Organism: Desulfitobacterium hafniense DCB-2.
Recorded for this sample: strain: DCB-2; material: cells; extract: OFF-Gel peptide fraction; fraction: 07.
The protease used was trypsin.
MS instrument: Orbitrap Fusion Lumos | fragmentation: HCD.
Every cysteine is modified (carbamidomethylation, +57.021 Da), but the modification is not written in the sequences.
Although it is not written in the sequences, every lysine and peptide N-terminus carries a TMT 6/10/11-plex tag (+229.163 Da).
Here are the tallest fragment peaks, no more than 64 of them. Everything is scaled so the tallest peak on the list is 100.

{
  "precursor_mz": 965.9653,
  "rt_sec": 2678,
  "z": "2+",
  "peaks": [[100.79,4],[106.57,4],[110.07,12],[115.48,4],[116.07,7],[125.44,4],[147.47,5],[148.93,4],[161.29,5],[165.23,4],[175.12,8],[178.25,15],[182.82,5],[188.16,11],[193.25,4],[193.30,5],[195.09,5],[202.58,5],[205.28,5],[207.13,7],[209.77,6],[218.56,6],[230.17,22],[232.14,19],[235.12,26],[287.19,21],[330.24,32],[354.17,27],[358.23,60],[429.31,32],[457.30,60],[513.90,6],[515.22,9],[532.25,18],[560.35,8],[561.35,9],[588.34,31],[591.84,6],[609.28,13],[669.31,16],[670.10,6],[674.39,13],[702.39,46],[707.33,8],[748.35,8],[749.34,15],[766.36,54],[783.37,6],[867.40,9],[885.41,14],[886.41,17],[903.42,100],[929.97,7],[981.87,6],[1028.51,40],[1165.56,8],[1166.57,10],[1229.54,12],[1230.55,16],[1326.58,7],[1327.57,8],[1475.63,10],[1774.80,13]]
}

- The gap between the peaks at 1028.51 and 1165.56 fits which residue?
  The spacing of 137.05 matches histidine (H), whose residue mass is 137.06.

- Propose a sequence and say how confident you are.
  GAVMNPNDHPHGGGEGR - 99%

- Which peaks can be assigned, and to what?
  110.07 Imm-H, 175.12 y1, 195.09 internal HG, 207.13 internal HP-CO, 230.17 intact tag, 232.14 y2, 235.12 internal HP, 287.19 b1, 330.24 a2, 358.23 b2, 429.31 a3, 457.30 b3, 515.22 y6-NH3, 532.25 y6, 560.35 a4, 588.34 b4, 669.31 y7, 674.39 a5, 702.39 b5, 748.35 y8-H2O, 749.34 y8-NH3, 766.36 y8, 885.41 y9-H2O, 903.42 y9, 1028.51 b8, 1165.56 b9, 1166.57 b9 isotope, 1229.54 y12, 1230.55 y12 isotope, 1326.58 y13-NH3, 1327.57 y13-NH3 isotope

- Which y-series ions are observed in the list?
  y1, y2, y6, y7, y8, y9 and y12.

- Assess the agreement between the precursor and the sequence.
  Computed m/z 965.9606, giving +4.8 ppm error.